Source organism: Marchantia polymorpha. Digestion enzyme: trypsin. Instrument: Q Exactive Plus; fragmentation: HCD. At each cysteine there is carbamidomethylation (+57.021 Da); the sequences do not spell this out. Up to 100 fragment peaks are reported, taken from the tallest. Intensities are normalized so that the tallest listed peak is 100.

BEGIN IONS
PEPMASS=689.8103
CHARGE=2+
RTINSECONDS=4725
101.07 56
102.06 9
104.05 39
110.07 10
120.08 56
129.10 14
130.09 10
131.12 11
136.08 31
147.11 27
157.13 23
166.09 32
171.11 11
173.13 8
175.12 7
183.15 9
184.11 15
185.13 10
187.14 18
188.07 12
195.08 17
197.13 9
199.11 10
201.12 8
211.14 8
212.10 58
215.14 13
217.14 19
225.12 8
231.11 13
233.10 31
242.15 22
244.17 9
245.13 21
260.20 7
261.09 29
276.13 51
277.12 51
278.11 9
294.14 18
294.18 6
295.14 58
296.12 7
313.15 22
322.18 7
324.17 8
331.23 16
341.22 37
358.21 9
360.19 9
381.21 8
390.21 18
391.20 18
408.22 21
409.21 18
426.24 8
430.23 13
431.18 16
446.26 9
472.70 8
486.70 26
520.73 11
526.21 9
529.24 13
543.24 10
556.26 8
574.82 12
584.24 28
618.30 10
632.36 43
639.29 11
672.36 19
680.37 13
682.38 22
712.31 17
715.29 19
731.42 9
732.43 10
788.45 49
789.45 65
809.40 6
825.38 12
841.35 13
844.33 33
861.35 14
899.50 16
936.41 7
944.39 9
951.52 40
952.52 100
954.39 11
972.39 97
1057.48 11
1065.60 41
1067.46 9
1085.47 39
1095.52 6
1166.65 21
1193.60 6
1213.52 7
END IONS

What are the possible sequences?
1) MESVHMEQLQF | 99%

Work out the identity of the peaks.
101.07 [Q immonium], 102.06 [E immonium], 104.05 [M immonium], 110.07 [H immonium], 120.08 [F immonium], 166.09 [y1], 233.10 [a2], 261.09 [b2], 276.13 [y2-H2O], 277.12 [y2-NH3], 294.14 [y2], 324.17 [int. SVH], 486.70 [b8^2], 526.21 [int. HMEQ], 543.24 [b9^2], 556.26 [a5], 584.24 [b5], 715.29 [b6], 844.33 [b7], 944.39 [a8], 972.39 [b8], 1057.48 [a9], 1067.46 [b9-H2O], 1085.47 [b9]
Probable co-eluting peptide: NPTLYGVSVDALK (2+, m/z 688.87): 147.11 [y1], 212.10 [b2], 260.20 [y2], 313.15 [b3], 331.23 [y3], 426.24 [b4], 446.26 [y4], 632.36 [y6], 731.42 [y7], 788.45 [y8], 951.52 [y9]